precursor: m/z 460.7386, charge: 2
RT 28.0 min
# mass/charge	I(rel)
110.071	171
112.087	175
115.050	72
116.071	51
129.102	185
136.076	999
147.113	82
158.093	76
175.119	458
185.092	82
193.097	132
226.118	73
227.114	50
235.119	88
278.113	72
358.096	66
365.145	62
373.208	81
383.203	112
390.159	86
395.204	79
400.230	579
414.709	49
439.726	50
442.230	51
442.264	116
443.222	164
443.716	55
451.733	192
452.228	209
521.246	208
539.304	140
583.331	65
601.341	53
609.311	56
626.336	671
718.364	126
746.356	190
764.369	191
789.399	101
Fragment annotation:
* 175.12 = y1
* 400.23 = y3
* 115.05 = b2
* 278.11 = b3
* 365.15 = b4
* 521.25 = b5
* 746.36 = b7
* 158.09 = y1-NH3
* 383.20 = y3-NH3
* 539.30 = y4-NH3
* 626.34 = y5-NH3
* 789.40 = y6-NH3
* 395.20 = y6-NH3^2+
* 718.36 = a7
* 451.73 = precursor-H2O^2+
* 452.23 = precursor-NH3^2+
* 226.12 = int PQ
* 112.09 = imm(R-NH3)
* 136.08 = imm(Y)
Top hit: GGYSRPQR
Certainty: probable
Theoretical neutral mass: 919.4624 Da
Error: +0.3 ppm
Bond coverage: 5 of 7
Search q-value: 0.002
Protein match: Zinc-binding protein (GQ588_13545, A0A857DJQ1)
Location: 52-59
Taxon: Dehalobacter restrictus

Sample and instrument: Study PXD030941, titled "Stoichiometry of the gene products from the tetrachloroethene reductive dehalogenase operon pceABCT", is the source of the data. Material from Dehalobacter restrictus was analysed. Digestion protease: trypsin. Instrument = Orbitrap Exploris 480; fragmentation = HCD.